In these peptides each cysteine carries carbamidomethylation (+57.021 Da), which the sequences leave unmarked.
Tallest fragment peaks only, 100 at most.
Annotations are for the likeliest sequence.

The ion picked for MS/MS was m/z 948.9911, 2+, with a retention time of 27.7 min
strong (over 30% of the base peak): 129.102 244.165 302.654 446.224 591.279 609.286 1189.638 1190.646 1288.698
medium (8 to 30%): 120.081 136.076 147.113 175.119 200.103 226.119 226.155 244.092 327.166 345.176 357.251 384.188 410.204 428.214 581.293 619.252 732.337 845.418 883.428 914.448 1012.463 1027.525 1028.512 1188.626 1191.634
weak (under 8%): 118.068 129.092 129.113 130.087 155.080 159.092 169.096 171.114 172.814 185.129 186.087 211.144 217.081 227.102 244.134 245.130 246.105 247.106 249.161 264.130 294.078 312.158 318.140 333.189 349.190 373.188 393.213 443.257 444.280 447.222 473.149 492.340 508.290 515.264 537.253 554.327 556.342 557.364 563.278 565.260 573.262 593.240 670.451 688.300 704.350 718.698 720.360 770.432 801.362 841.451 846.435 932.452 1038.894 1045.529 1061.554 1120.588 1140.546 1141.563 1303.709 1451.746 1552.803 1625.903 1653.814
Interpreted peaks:
- y(1), 147.113
- y(2), 244.165
- y(3), 357.251
- y(4), 444.280
- y(5), 557.364
- y(6), 670.451
- y(10), 1120.588
- y(11), 1191.634
- y(12), 1288.698
- y(13), 1451.746
- y(14), 1552.803
- b(2), 217.081
- b(3), 345.176
- b(4), 446.224
- b(5), 609.286
- b(15), 1653.814
- y(1)-H2O, 129.102
- y(1)-NH3, 130.087
- y(2)-H2O, 226.155
- b(3)-H2O, 327.166
- b(4)-H2O, 428.214
- b(5)-H2O, 591.279
- a(5), 581.293
- int. PAG, 226.119
- int. PAGF, 373.188
- int. KTY, 393.213
- int. PAGFMD, 619.252
- imm. F, 120.081
- imm. Y, 136.076
Top candidate: TDKTYPAGFMDIISIPK, 0.99
Calculated mass: 1895.9703 Da
Matched intensity: 54%
Cleavages seen: 12 of 16
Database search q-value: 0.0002
From protein: 40S ribosomal protein S4 (LOC100846406, I1HLR2)
Residues: 78-94
Taxon: Brachypodium distachyon
Order taken from the database: T1-D2, G8-D11

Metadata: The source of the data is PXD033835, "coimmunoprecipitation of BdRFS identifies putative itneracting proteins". Taxon: Brachypodium distachyon. Experimental condition: material: leaf; health: healthy; extract: co-immunoprecipitation eluate, in-gel trypsin digest. Digest: trypsin. Instrument and fragmentation method: Q Exactive HF, HCD.